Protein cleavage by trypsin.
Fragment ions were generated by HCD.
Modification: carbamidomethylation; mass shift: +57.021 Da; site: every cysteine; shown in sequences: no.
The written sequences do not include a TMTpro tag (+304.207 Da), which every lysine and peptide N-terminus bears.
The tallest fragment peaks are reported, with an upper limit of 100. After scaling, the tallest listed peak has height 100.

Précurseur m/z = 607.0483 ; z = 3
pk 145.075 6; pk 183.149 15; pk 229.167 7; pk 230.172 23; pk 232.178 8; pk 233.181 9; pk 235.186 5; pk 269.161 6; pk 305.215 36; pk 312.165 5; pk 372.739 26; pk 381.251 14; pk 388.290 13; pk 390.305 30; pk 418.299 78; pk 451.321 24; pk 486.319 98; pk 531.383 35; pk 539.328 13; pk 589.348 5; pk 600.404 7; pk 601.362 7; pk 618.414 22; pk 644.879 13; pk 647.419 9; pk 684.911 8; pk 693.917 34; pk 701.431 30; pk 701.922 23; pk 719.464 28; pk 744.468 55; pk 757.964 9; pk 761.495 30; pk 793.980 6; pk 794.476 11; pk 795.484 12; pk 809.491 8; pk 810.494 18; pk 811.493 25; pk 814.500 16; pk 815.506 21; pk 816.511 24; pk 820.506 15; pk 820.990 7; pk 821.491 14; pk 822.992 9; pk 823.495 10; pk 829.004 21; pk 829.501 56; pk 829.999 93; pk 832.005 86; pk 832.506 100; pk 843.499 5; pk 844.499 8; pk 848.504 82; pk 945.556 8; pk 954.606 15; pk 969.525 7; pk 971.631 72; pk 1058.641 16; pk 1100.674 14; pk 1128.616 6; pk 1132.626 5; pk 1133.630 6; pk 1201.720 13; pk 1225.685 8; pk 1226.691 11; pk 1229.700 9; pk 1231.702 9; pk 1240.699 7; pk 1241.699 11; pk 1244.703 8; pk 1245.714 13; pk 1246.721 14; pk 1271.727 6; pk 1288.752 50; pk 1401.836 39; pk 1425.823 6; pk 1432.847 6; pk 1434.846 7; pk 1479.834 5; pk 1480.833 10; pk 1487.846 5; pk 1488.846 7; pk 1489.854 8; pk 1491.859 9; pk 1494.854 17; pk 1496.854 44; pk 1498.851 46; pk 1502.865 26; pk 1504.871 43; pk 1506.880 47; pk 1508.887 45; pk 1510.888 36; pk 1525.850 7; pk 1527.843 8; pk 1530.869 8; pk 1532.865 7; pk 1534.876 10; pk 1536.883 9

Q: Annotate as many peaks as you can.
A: 305.215 is intact tag, 372.739 is y4-17^2+, 381.251 is y4^2+, 390.305 is a1, 418.299 is b1, 451.321 is y1, 486.319 is y6^2+, 531.383 is b2, 600.404 is b3-18, 601.362 is y8^2+, 618.414 is b3, 644.879 is y9^2+, 647.419 is y3-17, 684.911 is b10^2+, 719.464 is b4, 744.468 is y4-17, 761.495 is y4, 820.506 is a5, 848.504 is b5, 945.556 is b6, 954.606 is y6-17, 971.631 is y6, 1058.641 is b7, 1100.674 is y7, 1201.720 is y8, 1271.727 is y9-17, 1288.752 is y9, 1401.836 is y10

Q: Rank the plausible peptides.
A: IISTEPLPGRK
ID confidence: 99%
Other contenders: -

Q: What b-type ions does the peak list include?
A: b1, b2, b3, b4, b5, b6, b7 and b10.

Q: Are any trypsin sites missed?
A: After R10; 1 in total.

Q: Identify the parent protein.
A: La-related protein 7 (LARP7, Q4G0J3), residues 459 to 469.